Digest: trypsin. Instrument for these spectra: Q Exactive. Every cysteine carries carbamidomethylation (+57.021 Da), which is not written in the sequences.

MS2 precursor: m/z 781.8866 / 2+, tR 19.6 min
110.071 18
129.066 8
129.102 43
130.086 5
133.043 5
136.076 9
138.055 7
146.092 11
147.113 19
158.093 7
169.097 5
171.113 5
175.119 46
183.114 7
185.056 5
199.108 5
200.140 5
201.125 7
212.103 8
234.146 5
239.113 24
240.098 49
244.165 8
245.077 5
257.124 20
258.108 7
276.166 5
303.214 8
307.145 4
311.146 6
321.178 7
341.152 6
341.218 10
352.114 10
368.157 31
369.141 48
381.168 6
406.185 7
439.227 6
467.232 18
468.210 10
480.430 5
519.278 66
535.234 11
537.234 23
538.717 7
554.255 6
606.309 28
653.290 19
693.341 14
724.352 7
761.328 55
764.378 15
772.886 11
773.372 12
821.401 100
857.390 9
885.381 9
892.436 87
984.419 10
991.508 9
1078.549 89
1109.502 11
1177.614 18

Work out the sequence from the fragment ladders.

The precursor's neutral mass is 1561.759 Da, given m/z 781.8866 and charge 2+.

The y series is read from the C-terminus and starts from water plus a proton (19.018):
y1 147.113: +128.095 = K
y2 234.146: +87.033 = S
y3 321.178: +87.032 = S
y5 519.278: +198.100 = a gap, perhaps P + T
y6 606.309: +87.031 = S
y7 693.341: +87.032 = S
y8 764.378: +71.037 = A
y9 821.401: +57.023 = G
y10 892.436: +71.035 = A
y11 991.508: +99.072 = V
y12 1078.549: +87.041 = S
y13 1177.614: +99.065 = V
From the final y ion to the whole peptide (MH+): 385.15 = an open gap

So far the sequence reads [385.15]VSVAGASS[198.100]SSK, with masses in place of the unread parts.

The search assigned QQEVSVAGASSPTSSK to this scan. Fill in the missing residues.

385.15 = QQE (calculated 385.160)
198.100 = PT (calculated 198.100)
Calculated mass 1561.758 Da; observed 1561.759 Da.

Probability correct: 0.99
Peak annotations:
* 147.113 = y1
* 234.146 = y2
* 321.178 = y3
* 519.278 = y5
* 606.309 = y6
* 693.341 = y7
* 764.378 = y8
* 821.401 = y9
* 892.436 = y10
* 991.508 = y11
* 1078.549 = y12
* 1177.614 = y13
* 257.124 = b2
* 129.102 = y1-H2O
* 130.086 = y1-NH3
* 239.113 = b2-H2O
* 240.098 = b2-NH3
* 368.157 = b3-H2O
* 369.141 = b3-NH3
* 468.210 = b4-NH3
* 554.255 = b5-H2O
* 772.886 = precursor-H2O(2+)
* 773.372 = precursor-NH3(2+)
* 129.066 = int AG
* 171.113 = int VA
* 199.108 = int PT
* 258.108 = int QE